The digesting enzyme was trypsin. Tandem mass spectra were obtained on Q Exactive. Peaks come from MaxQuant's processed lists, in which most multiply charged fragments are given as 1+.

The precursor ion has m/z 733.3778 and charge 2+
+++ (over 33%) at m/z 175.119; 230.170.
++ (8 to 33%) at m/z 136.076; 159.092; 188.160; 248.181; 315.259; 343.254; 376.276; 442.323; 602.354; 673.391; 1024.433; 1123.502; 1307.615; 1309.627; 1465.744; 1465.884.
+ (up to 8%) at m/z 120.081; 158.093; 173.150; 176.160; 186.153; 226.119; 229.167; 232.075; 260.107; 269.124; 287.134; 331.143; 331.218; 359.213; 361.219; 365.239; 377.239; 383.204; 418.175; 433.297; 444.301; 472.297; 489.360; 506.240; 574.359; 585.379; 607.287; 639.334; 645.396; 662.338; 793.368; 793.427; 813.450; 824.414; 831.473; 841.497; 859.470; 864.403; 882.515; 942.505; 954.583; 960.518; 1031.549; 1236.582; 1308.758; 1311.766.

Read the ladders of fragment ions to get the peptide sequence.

Precursor at m/z 733.3778 and 2+, hence neutral mass 1464.741 Da.

Reading from the C-terminal end, the y series starts at water plus a proton (19.018):
y1 175.119: +156.101 = R
y? 506.240: +331.121 = an open gap
y? 607.287: +101.047 = T
y? 793.368: +186.081 = W
y? 864.403: +71.035 = A
y? 1024.433: +160.030 = C(+57.02)
y? 1123.502: +99.069 = V
Going from the last y ion to the whole peptide (MH+): 342.25 = L/I with the terminal +229.16

b series, N-terminal residue first, counted from a proton (1.007):
b1 343.254: +342.247 = L/I with the terminal +229.16
b2 442.323: +99.069 = V
b3 602.354: +160.031 = C(+57.02)
b4 673.391: +71.037 = A
b5 859.470: +186.079 = W
b6 960.518: +101.048 = T
b7 1031.549: +71.031 = A
The last b ion falls 416.19 short of MH+ minus water, which corresponds to an open gap

b 1031.549 plus y 175.119 differs from the neutral mass plus two protons by 260.09 = a gap that could be E + M

Reading, N- to C-terminus: (tmt)-LVC(cam)AWTA{260.09}R (unresolved stretches are given as masses). L is written for L/I.

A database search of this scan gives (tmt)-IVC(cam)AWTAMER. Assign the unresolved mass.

260.09 Da is ME, whose residues add up to 260.083.
Peptide mass: 1464.742 Da (calculated).

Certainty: confident
Assignments: y_1 at 175.119 | y_4 at 506.240 | y_5 at 607.287 | y_6 at 793.368 | y_7 at 864.403 | y_8 at 1024.433 | y_9 at 1123.502 | b_1 at 343.254 | b_2 at 442.323 | b_3 at 602.354 | b_4 at 673.391 | b_5 at 859.470 | b_6 at 960.518 | b_7 at 1031.549 | y_1-17 at 158.093 | y_2-17 at 287.134 | y_3-17 at 418.175 | b_6-18 at 942.505 | a_1 at 315.259 | a_3 at 574.359 | a_4 at 645.396 | a_5 at 831.473 | prec at 1465.744 | int(VC(cam)A) at 331.143 | imm(W) at 159.092 | cleaved tag at 230.170